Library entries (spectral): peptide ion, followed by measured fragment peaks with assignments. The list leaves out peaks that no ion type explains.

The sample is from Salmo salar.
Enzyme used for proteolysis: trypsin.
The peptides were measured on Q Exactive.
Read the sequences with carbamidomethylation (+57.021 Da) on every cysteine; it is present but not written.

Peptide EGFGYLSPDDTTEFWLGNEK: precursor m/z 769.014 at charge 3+
159.091, 53 Imm-W
185.091, 11 int(SP)
213.087, 16 int(PD)
231.097, 6 int(TE)
258.144, 19 y2-H2O
276.156, 11 y2
300.117, 7 int(SPD)
316.129, 16 b3-H2O
328.113, 28 int(PDD)
373.146, 21 b4-H2O
390.197, 19 y3
415.147, 13 int(SPDD)
429.158, 10 int(PDDT)
430.196, 11 y4-NH3
447.219, 100 y4
536.212, 17 b5-H2O
543.277, 7 y5-NH3
554.219, 7 b5
560.303, 73 y5
639.316, 8 a6
649.296, 9 b6-H2O
667.305, 8 b6
729.357, 5 y6-NH3
736.325, 15 b7-H2O
746.383, 61 y6
754.339, 7 b7
767.353, 2 y13-H2O²⁺
876.430, 2 y7-NH3
893.451, 53 y7
1004.488, 5 y8-H2O
1022.493, 17 y8
1123.545, 9 y9
1224.585, 2 y10
1454.644, 4 y12
Estimated confidence: 99%

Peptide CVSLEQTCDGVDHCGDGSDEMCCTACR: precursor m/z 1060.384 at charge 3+
173.128, 9 int(SL-CO)
201.123, 8 int(SL)
232.111, 100 a2
253.092, 3 int(DH)
260.106, 35 b2
298.098, 2 int(HC)
329.127, 34 b3-H2O
335.148, 4 y2
347.137, 30 b3
406.184, 3 y3
442.208, 8 b4-H2O
507.236, 3 y4
667.265, 10 y5
827.293, 15 y6
908.301, 14 y15²⁺
958.330, 15 y7
965.811, 4 y16²⁺
1054.716, 3 prec-NH3³⁺
1070.345, 3 y8-NH3
1087.380, 26 y8
1102.914, 3 b20-NH3²⁺
1181.385, 11 y20²⁺
1202.406, 9 y9
1346.468, 37 y11
1351.963, 7 y23-NH3²⁺
1360.462, 4 y23²⁺
1460.538, 14 y25²⁺
1461.511, 23 y12
1518.496, 21 y13
1660.531, 3 y14-H2O
1661.509, 9 y14-NH3
1678.548, 21 y14
1815.596, 8 y15
1930.643, 6 y16
Estimated confidence: 99%

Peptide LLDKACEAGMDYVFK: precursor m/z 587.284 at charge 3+
199.180, 100 a2
227.175, 26 b2
294.181, 88 y2
304.096, 21 int(GMD)
315.166, 15 int(DKA)
378.165, 13 int(DYV)
428.247, 15 int(LDKA)
467.160, 9 int(GMDY)
523.327, 12 b5-H2O
556.313, 41 y4
671.339, 32 y5
767.335, 14 y13²⁺
802.385, 15 y6
830.411, 11 b7
859.401, 60 y7
930.432, 31 y8
1041.479, 4 y9-H2O
1059.476, 15 y9
1219.522, 25 y10
1290.555, 24 y11
Estimated confidence: 99%

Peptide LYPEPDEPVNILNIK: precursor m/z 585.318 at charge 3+
249.159, 100 a2
277.155, 31 b2
311.172, 56 int(PVN)
341.217, 34 int(NIL)
342.129, 89 int(EPD)
374.239, 56 y3
439.180, 43 int(PEPD)
455.788, 15 y8²⁺
487.324, 65 y4
568.223, 78 int(PEPDE)
600.408, 31 y5
714.450, 99 y6
910.566, 26 y8
Estimated confidence: 99%

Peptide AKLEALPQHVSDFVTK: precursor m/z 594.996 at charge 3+
200.139, 87 b2
248.160, 75 y2
314.170, 100 int(LEA)
350.133, 15 int(SDF)
363.176, 25 int(PQH)
439.192, 7 int(HVSD)
462.245, 17 int(PQHV)
466.744, 22 y8²⁺
494.298, 36 y4
521.769, 15 y9-H2O²⁺
579.301, 79 y10²⁺
626.390, 23 b6
664.304, 28 int(PQHVSD)
671.359, 22 y12²⁺
696.354, 69 y6
795.426, 52 y7
851.499, 22 b8
932.483, 52 y8
1043.518, 5 y9-NH3
1139.577, 11 y10-H2O
1157.593, 63 y10
Estimated confidence: 99%